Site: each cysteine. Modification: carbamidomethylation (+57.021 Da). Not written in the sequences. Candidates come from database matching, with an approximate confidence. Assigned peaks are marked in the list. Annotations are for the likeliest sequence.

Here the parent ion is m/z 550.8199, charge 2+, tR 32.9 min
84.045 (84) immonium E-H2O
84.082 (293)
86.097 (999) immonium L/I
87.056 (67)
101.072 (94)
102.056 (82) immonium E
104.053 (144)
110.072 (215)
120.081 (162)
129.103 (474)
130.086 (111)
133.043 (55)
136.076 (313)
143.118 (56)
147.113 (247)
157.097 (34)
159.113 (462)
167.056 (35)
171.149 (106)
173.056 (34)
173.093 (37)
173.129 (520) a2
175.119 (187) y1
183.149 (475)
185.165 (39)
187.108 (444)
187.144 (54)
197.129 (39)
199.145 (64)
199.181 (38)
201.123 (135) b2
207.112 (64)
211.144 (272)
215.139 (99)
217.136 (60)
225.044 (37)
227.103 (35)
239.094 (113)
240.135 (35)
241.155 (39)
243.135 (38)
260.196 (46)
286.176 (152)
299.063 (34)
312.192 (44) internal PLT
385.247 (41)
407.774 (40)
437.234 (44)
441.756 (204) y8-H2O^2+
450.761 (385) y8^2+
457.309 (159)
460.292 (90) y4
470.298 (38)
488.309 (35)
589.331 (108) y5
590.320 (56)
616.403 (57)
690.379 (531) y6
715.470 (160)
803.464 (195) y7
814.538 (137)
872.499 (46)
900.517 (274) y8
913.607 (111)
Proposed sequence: SLPLTESVVR
Match confidence: 99%
Mods: none
Calculated mass: 1099.6237 Da
Precursor mass error: +1.4 ppm
Backbone bonds with an ion: 6 of 9
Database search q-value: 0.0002
Neutral mass: 1099.625 Da
Probable co-eluting peptide: SVVVVKDILK [z=2] - y1 147.113, b2 187.108, y2 260.196, b3 286.176, b4 385.247, y4 488.309, y5 616.403, y6 715.470, y7 814.538, y8 913.607

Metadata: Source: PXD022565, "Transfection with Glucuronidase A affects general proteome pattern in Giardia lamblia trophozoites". Species: Giardia duodenalis assemblage B. Sample details: strain: WBC6; material: trophozoites; genotype: wild type (untransfected); medium: modified TYI-S-33. The peptides come from proteins digested with trypsin. Instrument: Q Exactive HF (fragmentation by HCD).